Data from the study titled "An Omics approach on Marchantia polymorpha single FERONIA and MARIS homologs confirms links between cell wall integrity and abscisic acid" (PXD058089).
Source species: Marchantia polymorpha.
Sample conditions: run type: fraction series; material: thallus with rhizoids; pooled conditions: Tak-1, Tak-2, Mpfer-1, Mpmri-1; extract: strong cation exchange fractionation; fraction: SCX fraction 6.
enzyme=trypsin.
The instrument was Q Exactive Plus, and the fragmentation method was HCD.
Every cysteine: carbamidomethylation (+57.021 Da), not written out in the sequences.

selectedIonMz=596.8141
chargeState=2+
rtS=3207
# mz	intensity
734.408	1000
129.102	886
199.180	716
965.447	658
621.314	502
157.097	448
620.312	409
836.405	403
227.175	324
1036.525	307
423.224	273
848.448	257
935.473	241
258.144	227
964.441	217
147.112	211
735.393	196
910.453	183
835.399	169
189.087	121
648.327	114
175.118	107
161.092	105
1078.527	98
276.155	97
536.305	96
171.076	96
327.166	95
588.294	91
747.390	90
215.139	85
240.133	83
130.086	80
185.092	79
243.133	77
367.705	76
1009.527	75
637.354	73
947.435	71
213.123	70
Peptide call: GVTSNPTIFEK
Posterior probability: 0.99
Mods: none
Molecular formula: C53H85N13O18
Calculated monoisotopic mass: 1191.6136 Da
Matched intensity: 52%
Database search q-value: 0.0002
Measured neutral mass: 1191.614 Da
Order not fixed by the main ion series: G1-V2
Explained peaks: {"a2": 129.10, "y1-17": 130.09, "y1": 147.11, "b2": 157.10, "internal TS-28": 161.09, "internal TS-18": 171.08, "internal TS": 189.09, "internal TI": 215.14, "b3-18": 240.13, "b3": 258.14, "y2": 276.16, "b4-18": 327.17, "y6^2+": 367.71, "y3": 423.22, "y4": 536.31, "precursor-17^2+": 588.29, "y5": 637.35, "y6": 734.41, "y7": 848.45, "y8": 935.47, "y9": 1036.53}